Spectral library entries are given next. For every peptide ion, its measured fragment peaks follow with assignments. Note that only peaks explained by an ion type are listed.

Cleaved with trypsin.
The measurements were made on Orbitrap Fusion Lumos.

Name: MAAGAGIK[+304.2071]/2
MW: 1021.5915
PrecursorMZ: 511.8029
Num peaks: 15
175.090 20 a2
200.103 9 AAG internal
203.085 28 b2
257.124 7 AGAG internal
271.139 8 AAGA internal
274.122 10 b3
305.215 4 cleaved tag
331.143 10 b4
451.320 100 y1
502.797 2 parent-H2O²⁺
564.404 21 y2
621.426 67 y3
692.463 15 y4
749.484 27 y5
820.522 12 y6
Confidence: secure, 99%

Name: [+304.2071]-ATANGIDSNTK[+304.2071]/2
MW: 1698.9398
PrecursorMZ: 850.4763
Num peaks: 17
376.252 68 b1
451.322 59 y1
477.298 54 b2
548.336 51 b3
552.370 32 y2
662.379 41 b4
719.401 39 b5
753.440 100 y4
832.486 47 b6
841.475 55 parent-H2O²⁺
868.465 52 y5
947.514 55 b7
1034.540 24 b8
1038.583 31 y7
1152.618 31 y8
1223.640 23 y9
1324.697 46 y10
Confidence: secure, 99%

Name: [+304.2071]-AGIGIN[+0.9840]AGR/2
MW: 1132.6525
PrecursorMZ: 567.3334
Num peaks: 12
175.119 25 y1
303.177 100 y3
305.214 27 cleaved tag
376.252 5 b1
401.178 7 y4-NH3
418.204 22 y4
433.273 9 b2
546.358 9 b3
603.378 12 b4
716.459 4 b5
758.413 6 y8
831.491 22 b6
Confidence: secure, 99%

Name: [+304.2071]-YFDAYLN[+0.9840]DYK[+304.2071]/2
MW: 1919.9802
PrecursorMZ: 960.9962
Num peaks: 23
305.213 26 cleaved tag
440.282 20 a1
451.321 37 y1
468.276 52 b1
587.355 7 a2
614.382 92 y2
615.345 17 b2
729.410 74 y3
730.370 100 b3
773.417 9 a4
801.407 53 b4
844.435 86 y4
936.474 30 a5
951.995 16 parent-H2O²⁺
957.518 33 y5
964.474 70 b5
1077.556 39 b6
1120.581 12 y6
1191.624 24 y7
1192.589 36 b7
1306.642 17 y8
1307.608 28 b8
1453.711 13 y9
Confidence: secure, 99%

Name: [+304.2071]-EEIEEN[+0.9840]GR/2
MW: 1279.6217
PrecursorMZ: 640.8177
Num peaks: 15
215.113 4 y2-NH3
232.140 100 y2
329.155 7 y3-H2O
330.140 5 y3-NH3
347.167 27 y3
434.255 7 b1
476.208 11 y4
563.297 13 b2
648.389 4 a3
676.382 10 b3
718.331 8 y6
805.426 15 b4
847.379 5 y7
934.466 10 b5
1049.494 30 b6
Confidence: secure, 99%

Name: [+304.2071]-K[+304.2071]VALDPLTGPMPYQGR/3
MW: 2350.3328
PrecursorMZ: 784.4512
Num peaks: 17
305.215 10 cleaved tag
369.262 8 b1²⁺
418.797 7 b2²⁺
454.314 13 b3²⁺
510.856 5 b4²⁺
511.356 5 b4²⁺ isotope
568.369 89 b5²⁺
616.893 6 b6²⁺
620.314 11 y5
673.437 8 b7²⁺
848.408 12 y7
866.524 4 b11²⁺
905.426 20 y8
1006.476 22 y9
1135.738 7 b5
1216.613 100 y11
1515.769 4 y14
Confidence: secure, 99%